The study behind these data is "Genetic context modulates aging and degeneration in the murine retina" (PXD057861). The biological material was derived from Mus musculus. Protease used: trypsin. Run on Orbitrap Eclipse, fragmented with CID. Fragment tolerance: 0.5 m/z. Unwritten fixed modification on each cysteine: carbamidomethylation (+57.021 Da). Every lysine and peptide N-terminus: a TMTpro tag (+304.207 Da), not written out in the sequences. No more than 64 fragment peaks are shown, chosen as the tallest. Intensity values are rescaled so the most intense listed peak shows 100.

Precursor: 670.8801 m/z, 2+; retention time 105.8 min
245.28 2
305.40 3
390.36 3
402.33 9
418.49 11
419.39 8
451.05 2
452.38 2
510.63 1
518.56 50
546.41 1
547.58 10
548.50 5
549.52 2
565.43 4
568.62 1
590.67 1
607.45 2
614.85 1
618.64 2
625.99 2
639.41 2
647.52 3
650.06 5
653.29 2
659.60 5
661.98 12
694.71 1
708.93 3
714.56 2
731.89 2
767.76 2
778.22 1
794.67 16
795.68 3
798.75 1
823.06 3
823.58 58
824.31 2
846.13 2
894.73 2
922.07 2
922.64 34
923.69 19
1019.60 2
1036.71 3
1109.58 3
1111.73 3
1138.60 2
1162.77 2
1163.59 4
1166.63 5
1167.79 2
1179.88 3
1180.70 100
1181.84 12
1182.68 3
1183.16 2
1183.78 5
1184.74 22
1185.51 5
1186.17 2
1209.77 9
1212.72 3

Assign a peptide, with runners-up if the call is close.
LEFEVPFR
Certainty: 99%

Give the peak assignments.
518.56 y4
647.52 y5
794.67 y6
418.49 b1
547.58 b2
823.58 b4
922.64 b5
1166.63 b7
305.40 y2-NH3
402.33 y3-NH3
390.36 a1
894.73 a5
661.98 precursor-H2O++
1167.79 b7 M+1